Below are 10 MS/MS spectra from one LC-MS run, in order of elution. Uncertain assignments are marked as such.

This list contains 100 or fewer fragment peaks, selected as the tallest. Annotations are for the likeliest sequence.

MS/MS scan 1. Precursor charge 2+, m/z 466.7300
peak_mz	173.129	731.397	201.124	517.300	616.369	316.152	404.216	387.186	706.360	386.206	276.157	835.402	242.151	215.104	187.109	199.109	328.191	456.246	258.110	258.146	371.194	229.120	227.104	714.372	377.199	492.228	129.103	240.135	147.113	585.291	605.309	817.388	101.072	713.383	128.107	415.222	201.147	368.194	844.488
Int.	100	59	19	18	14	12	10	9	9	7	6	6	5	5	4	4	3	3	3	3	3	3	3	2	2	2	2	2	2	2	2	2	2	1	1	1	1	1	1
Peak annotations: 377.199 y3 +MAR; 492.228 y4 +D; 605.309 y5 +L; 706.360 y6 +T; 835.402 y7 +E; 227.104 b2 +PE; 817.388 y7-H2O; 199.109 a2
Candidates:
  PETLDMAR (confidence 0.90)

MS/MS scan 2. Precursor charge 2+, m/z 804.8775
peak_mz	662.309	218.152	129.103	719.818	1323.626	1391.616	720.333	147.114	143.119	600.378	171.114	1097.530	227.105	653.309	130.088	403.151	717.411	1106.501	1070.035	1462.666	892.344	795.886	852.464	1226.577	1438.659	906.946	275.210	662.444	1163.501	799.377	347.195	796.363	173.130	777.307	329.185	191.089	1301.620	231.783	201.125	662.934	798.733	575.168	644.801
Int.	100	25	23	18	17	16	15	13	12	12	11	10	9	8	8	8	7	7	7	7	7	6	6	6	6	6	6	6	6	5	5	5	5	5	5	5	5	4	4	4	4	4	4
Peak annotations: 147.114 y1 +K; 218.152 y2 +A; 347.195 y3 +E; 717.411 y7; 1097.530 y11; 1226.577 y12 +E; 1323.626 y13 +P; 662.309 y13²⁺; 1438.659 y14 +D; 719.818 y14²⁺; 171.114 b2 +AV; 777.307 b8; 892.344 b9 +D; 1163.501 b12 +IGT; 1391.616 b14 +VE; 1462.666 b15 +A; 129.103 y1-H2O; 130.088 y1-NH3; 201.125 y2-NH3; 329.185 y3-H2O; 653.309 y13-H2O²⁺; 143.119 a2; 795.886 precursor-H2O²⁺; 796.363 precursor-NH3²⁺; 227.105 internal-PE
Candidates:
  AVDPEGADDIGTVEAK + a sodium ion in place of a proton (+21.982 Da) (site open) (confidence 0.90)

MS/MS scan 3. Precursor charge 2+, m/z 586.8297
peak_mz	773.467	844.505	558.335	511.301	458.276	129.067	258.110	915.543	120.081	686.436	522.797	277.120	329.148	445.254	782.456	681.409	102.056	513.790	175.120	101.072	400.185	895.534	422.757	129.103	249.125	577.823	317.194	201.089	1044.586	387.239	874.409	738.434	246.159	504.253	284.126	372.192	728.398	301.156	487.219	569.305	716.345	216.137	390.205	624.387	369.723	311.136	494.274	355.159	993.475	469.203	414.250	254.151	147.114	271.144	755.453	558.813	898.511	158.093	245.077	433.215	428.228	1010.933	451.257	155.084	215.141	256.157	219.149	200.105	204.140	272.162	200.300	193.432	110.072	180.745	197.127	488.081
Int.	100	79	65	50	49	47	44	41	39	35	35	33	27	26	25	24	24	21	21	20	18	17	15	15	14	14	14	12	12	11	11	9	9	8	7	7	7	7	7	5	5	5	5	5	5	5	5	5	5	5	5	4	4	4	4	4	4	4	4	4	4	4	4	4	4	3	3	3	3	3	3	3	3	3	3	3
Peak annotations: 175.120 y1 +R; 246.159 y2 +A; 317.194 y3 +A; 445.254 y4 +Q; 558.335 y5 +L; 686.436 y6 +K; 773.467 y7 +S; 387.239 y7²⁺; 844.505 y8 +A; 422.757 y8²⁺; 915.543 y9 +A; 458.276 y9²⁺; 1044.586 y10 +E; 522.797 y10²⁺; 129.067 b2 +GA; 258.110 b3 +E; 329.148 b4 +A; 400.185 b5 +A; 487.219 b6 +S; 728.398 b8 +KL; 158.093 y1-NH3; 428.228 y4-NH3; 755.453 y7-H2O; 898.511 y9-NH3; 513.790 y10-H2O²⁺; 311.136 b4-H2O; 469.203 b6-H2O; 101.072 a2; 372.192 a5; 577.823 precursor-H2O²⁺; 200.105 internal-QA; 201.089 internal-AE; 216.137 internal-SK; 271.144 internal-QAA; 102.056 imm. E
Candidates:
  GAEAASKLQAAR (confidence 0.99)

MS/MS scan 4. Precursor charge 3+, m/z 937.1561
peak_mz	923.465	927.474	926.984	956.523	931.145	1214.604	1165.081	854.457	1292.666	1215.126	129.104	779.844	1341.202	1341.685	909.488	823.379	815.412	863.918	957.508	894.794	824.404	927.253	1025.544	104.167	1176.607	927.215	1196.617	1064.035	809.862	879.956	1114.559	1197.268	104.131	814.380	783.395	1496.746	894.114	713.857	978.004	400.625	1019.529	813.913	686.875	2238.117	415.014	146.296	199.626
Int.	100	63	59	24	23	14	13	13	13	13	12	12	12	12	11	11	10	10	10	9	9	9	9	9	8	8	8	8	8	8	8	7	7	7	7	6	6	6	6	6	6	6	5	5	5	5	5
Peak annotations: 854.457 y7; 813.913 y14²⁺; 926.984 y16²⁺ +PE; 956.523 b10; 978.004 b19²⁺; 931.145 precursor-NH3³⁺
Candidates:
  KPGVVTTASDPEGRPTVFDGLPEPWR selected as M+1 (confidence 0.60)
  another sequence or form (confidence 0.40)

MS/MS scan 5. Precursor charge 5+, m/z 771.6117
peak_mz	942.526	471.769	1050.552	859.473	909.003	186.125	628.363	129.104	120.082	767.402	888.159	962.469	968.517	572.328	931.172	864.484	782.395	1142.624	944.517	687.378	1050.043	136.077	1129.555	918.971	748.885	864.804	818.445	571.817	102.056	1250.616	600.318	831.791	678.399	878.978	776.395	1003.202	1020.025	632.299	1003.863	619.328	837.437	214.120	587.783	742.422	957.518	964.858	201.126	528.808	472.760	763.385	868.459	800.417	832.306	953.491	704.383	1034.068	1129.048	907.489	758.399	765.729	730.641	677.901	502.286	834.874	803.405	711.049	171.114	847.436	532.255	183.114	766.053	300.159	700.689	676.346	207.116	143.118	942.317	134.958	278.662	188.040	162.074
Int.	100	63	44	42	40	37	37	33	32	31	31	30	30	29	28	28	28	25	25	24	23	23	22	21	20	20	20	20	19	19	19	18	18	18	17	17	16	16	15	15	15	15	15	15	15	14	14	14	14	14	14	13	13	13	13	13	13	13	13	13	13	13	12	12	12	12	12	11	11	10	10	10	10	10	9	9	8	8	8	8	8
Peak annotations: 502.286 y4; 942.526 y8; 471.769 y8²⁺; 1142.624 y10 +SI; 571.817 y10²⁺; 628.363 y11²⁺ +I; 677.901 y12²⁺ +V; 742.422 y13²⁺ +E; 909.003 y16²⁺ +YGL; 776.395 b8; 847.436 b9 +A; 962.469 b10 +D; 532.255 b11²⁺ +T; 632.299 b13²⁺ +EA; 1129.048 b21²⁺; 600.318 b6-H2O; 758.399 b8-H2O; 587.783 b12-H2O²⁺; 102.056 imm. E; 120.082 imm. F; 136.077 imm. Y; 678.399 y12²⁺ isotope; 1129.555 b21²⁺ isotope
Candidates:
  KLSGMTGTADTEAVEFREIYGLEVISIPTNKPMVR selected as M+1 (confidence 0.90)

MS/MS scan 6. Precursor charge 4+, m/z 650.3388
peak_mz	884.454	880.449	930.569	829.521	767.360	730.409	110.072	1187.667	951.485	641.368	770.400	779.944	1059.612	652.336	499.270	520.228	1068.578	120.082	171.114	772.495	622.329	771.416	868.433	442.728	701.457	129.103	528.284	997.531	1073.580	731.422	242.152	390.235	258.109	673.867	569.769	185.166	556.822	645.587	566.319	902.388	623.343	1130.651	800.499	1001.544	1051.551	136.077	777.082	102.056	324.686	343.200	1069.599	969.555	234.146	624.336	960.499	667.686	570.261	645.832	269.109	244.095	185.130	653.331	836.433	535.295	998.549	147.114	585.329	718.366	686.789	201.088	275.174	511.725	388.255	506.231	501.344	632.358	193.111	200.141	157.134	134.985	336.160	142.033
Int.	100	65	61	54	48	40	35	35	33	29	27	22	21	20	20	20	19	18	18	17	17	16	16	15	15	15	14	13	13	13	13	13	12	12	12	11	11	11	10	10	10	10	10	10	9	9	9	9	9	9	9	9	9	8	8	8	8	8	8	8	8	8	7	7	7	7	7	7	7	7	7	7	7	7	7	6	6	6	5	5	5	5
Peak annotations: 324.686 y5²⁺; 624.336 y11²⁺; 673.867 y12²⁺ +V; 730.409 y13²⁺ +I; 779.944 y14²⁺ +V; 777.082 y21³⁺; 269.109 b2 +HM; 902.388 b8; 520.228 b9²⁺ +H; 569.769 b10²⁺ +V; 880.449 b16-H2O²⁺; 645.587 precursor-H2O⁴⁺; 645.832 precursor-NH3⁴⁺; 110.072 imm. H; 120.082 imm. F
Candidates:
  HMNDVFASHVIVSQVLGDVMSRR selected as M+1 (confidence 0.90)

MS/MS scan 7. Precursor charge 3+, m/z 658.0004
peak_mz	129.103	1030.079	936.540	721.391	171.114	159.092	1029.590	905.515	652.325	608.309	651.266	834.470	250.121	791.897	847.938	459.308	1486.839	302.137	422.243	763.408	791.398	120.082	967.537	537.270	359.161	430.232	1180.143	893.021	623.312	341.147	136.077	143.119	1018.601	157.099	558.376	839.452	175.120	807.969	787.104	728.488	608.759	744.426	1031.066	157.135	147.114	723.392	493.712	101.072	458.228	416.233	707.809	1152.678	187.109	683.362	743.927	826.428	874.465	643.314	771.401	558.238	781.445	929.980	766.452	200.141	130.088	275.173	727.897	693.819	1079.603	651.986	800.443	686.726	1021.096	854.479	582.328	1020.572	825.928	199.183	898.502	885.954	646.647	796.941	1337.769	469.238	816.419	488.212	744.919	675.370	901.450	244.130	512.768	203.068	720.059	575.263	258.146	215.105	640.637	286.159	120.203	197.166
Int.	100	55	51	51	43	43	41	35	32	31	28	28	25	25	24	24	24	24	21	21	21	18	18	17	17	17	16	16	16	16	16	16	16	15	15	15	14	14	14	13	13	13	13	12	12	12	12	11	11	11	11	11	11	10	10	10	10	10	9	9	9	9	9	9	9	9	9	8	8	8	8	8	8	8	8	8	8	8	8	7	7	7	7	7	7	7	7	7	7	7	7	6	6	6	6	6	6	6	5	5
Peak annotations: 175.120 y1 +R; 459.308 y4 +GKV; 558.376 y5 +V; 728.488 y7 +GL; 512.768 y9²⁺ +E[Cation:Ca]E; 683.362 y12²⁺ +VLE; 791.398 y14²⁺ +TD; 847.938 y15²⁺ +L; 250.121 a2; 651.986 precursor-H2O³⁺; 652.325 precursor-NH3³⁺; 136.077 imm. Y; 791.897 y14²⁺ isotope
Candidates:
  NYLTDVLEEEGLVGKVR plus a calcium ion in place of two protons (+37.947 Da), site not determined (confidence 0.40)
  another sequence or form (confidence 0.60)

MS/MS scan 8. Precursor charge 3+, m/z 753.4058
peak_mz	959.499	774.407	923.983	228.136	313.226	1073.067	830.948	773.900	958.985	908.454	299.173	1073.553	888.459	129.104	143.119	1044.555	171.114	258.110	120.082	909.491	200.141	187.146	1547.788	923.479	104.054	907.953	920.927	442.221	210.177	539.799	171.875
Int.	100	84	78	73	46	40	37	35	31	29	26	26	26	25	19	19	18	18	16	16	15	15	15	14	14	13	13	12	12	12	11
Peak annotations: 539.799 y9²⁺; 1547.788 y13; 774.407 y13²⁺; 830.948 y14²⁺ +L; 888.459 y15²⁺ +D; 923.983 y16²⁺ +A; 959.499 y17²⁺ +A; 1044.555 y19²⁺ +GL; 1073.067 y20²⁺ +G; 171.114 b2 +LG; 228.136 b3 +G; 129.104 y1-H2O; 143.119 a2; 200.141 a3; 258.110 internal-AAD; 299.173 internal-GGLA; 120.082 imm. F
Candidates:
  LGGLAADLPEGWKEQ[Deamidated]VEAFVK (confidence 0.80)
  another sequence or form (confidence 0.20)

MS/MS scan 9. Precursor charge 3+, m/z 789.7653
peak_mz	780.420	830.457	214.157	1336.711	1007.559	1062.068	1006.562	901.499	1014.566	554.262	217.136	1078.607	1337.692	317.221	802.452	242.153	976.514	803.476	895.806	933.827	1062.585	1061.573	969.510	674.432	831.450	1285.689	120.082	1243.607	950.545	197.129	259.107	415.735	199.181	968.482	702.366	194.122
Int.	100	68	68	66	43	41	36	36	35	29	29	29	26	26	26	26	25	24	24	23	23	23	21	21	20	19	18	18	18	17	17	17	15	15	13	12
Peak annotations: 830.457 y7; 415.735 y7²⁺; 901.499 y8 +A; 1014.566 y9 +L; 1285.689 y12 +GDV; 969.510 y18²⁺; 1061.573 y20²⁺ +PS; 968.482 b9; 217.136 a2; 120.082 imm. F; 1062.068 y20²⁺ isotope
Candidates:
  FPPSPEAELIGDVLAPMLARDK selected as M+1 (confidence 0.90)

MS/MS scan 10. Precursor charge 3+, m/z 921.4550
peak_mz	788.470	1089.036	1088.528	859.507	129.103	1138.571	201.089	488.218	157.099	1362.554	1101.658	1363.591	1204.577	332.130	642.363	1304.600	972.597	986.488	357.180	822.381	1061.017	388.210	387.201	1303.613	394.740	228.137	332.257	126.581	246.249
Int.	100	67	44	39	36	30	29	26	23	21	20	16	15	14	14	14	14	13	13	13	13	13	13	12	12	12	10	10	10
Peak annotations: 788.470 y8; 394.740 y8²⁺; 859.507 y9 +A; 972.597 y10 +L; 1101.658 y11 +E; 986.488 y19²⁺; 1088.528 y21²⁺ +GF; 1303.613 y25²⁺; 157.099 b2 +GV; 228.137 b3 +A; 357.180 b4 +E; 488.218 b5 +M; 1362.554 b13; 129.103 a2; 201.089 internal-AE; 332.130 internal-AEM; 1089.036 y21²⁺ isotope
Candidates:
  GVAEMVGFMTGMEIDAELAPFAAALAK plus a sodium ion in place of a proton (+21.982 Da), site not determined (confidence 0.40)
  another sequence or form (confidence 0.60)

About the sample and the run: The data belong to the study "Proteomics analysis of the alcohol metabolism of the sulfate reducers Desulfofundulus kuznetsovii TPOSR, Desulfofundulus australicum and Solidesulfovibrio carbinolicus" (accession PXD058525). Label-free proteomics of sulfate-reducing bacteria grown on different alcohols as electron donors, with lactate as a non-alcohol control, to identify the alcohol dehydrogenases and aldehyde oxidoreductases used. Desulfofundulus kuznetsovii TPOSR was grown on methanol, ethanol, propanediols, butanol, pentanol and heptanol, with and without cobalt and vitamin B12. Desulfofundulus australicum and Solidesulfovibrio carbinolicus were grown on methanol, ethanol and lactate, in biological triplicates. Conditions of this sample: material: cells; genotype: wild type; treatment: electron donor: ethanol; dose: 20 mM; medium: sulfate basal medium with cobalt and vitamin B12; time: mid-exponential phase. Digestion of the proteins employed trypsin. Data were collected with HCD fragmentation on Orbitrap Exploris 480.